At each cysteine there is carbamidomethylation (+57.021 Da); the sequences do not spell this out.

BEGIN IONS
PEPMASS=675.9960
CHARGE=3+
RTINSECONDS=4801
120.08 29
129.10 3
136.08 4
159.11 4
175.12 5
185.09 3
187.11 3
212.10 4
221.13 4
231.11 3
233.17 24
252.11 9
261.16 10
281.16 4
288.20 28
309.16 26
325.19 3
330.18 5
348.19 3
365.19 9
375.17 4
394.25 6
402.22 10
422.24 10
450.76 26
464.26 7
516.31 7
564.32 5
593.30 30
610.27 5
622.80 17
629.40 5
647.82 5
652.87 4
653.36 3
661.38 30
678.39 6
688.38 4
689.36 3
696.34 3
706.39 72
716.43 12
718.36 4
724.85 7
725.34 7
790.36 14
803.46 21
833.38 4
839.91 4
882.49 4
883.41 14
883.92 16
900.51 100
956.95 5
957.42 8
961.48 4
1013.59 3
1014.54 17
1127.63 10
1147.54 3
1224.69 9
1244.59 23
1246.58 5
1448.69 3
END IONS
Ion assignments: 175.12: y_1 +R, 288.20: y_2 +I, 718.36: y_5 +WED, 833.38: y_6 +D, 961.48: y_7 +K, 1147.54: y_9 +AD, 1244.59: y_10 +P, 622.80: y_10^2+, 696.34: y_11^2+ +F, 1448.69: y_12 +G, 724.85: y_12^2+, 790.36: y_13^2+ +M, 839.91: y_14^2+ +V, 883.41: y_15^2+ +S, 956.95: y_16^2+ +F, 261.16: b_2 +IF, 348.19: b_3 +S, 330.18: b_3-H2O, 233.17: a_2, 375.17: internal SVMG, 120.08: imm(F), 883.92: y_15^2+ 13C
Suggested sequence: IFSVMGFPADKDWEDIR [almost certain, 99%]
Mods: none
Theoretical neutral mass: 2024.9666 Da
Intensity explained: 31%
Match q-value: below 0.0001
Species: Mus musculus
Measured neutral mass: 2024.966 Da
Order not fixed by the main ion series: A9-D10, W13-D15
Probably co-isolated: NHLVEIPPNLPSSLVELR [z=3] - 252.11: b_2, 365.19: b_3, 464.26: b_4, 516.31: y_4, 593.30: b_5, 629.40: y_5, 706.39: b_6, 716.43: y_6, 803.46: y_7, 900.51: y_8, 1014.54: b_9, 1127.63: b_10, 1224.69: y_11

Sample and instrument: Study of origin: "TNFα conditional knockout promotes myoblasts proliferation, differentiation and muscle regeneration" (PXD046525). This sample is of Mus musculus origin. The sample: material: primary myoblasts; genotype: floxed control (Tnf flox); time: 2 days differentiation; extract: nuclear protein fraction. Proteins were proteolysed with trypsin. The mass spectrometer used was Orbitrap Exploris 480, with HCD as the fragmentation method.